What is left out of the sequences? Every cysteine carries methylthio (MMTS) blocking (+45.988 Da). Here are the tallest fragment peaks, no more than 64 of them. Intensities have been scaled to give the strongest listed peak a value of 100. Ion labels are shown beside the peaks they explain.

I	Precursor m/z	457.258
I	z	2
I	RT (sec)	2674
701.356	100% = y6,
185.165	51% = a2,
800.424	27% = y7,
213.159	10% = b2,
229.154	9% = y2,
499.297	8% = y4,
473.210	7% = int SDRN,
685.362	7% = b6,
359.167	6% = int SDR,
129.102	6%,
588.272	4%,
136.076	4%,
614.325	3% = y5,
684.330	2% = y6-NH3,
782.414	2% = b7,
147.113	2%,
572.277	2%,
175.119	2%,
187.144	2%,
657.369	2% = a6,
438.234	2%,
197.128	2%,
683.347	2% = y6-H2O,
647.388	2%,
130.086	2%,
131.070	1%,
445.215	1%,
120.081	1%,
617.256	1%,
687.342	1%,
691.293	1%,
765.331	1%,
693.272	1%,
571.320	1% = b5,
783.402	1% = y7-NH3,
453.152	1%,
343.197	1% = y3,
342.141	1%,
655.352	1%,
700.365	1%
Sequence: IVSDRNPL
Match confidence: 0.99
Other possibilities: none
Modified residues: none
Formula: C39H68N12O13
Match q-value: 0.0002
Precursor neutral mass: 912.501 Da
Cleavage: one end was not made by the enzyme
Order not shown by the fragments: none

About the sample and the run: The biological source of the sample is Marchantia polymorpha. Proteolysis: trypsin. Precursors were fragmented using HCD; instrument: Orbitrap Exploris 480.